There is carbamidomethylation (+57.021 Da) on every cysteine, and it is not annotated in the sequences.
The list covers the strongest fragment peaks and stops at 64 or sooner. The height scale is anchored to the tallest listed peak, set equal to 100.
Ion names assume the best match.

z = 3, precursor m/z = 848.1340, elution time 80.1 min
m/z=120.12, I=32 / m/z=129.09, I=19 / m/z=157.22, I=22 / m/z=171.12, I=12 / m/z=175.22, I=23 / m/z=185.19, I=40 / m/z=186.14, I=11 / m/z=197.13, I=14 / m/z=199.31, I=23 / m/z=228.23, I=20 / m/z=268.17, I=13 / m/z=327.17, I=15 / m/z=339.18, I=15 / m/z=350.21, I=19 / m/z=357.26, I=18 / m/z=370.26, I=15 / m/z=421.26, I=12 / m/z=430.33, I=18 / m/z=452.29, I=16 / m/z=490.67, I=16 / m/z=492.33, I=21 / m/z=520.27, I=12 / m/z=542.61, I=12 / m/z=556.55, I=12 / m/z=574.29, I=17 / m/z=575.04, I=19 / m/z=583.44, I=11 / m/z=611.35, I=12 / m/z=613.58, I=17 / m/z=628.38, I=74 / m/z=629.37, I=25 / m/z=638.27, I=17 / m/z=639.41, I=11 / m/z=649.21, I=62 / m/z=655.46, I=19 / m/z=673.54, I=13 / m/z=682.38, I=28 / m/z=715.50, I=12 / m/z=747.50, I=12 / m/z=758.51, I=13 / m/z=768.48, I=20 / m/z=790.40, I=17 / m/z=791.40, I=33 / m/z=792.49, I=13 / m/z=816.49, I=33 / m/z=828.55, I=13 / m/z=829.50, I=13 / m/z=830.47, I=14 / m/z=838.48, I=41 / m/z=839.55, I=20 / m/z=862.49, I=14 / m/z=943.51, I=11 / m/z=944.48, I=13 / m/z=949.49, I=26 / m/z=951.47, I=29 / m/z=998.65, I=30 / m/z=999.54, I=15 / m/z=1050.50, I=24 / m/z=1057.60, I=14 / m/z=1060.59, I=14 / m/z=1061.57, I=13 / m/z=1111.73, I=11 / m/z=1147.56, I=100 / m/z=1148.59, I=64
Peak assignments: b3(2+) = 129.09, y1 = 175.22, b4 = 370.26, y4 = 430.33, b11(2+) = 556.55, y11(2+) = 574.29, y6-NH3 = 611.35, b12(2+) = 613.58, y6 = 628.38, y6+i = 629.37, b13(2+) = 649.21, b7 = 655.46, b8 = 768.48, y7 = 791.40, y7+i = 792.49, y8 = 862.49, y18(2+) = 944.48, y9 = 949.49, b10 = 998.65, b10+i = 999.54, y10 = 1050.50, b11 = 1111.73, y11 = 1147.56, y11+i = 1148.59
Leading candidate: KAGITLALTELNAVPTSAYPTPASR [0.99]
PTMs: none | Molecular formula: C113H188N30O36 | Calculated mass: 2541.3803 Da | Explained intensity: 49% | Bond coverage: 16 of 24 | Observed mass: 2541.380 Da | Order taken from the database: K1-G3, T5-A7, T9-E10, P20-T21, P22-S24

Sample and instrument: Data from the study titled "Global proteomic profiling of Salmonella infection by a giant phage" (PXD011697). The analysed material came from Salmonella phage SPN3US. Experimental condition: material: cells; medium: M9CA medium with glucose. Enzyme used for proteolysis: trypsin. Run on Orbitrap Fusion Lumos. Fragment tolerance: 0.5 m/z.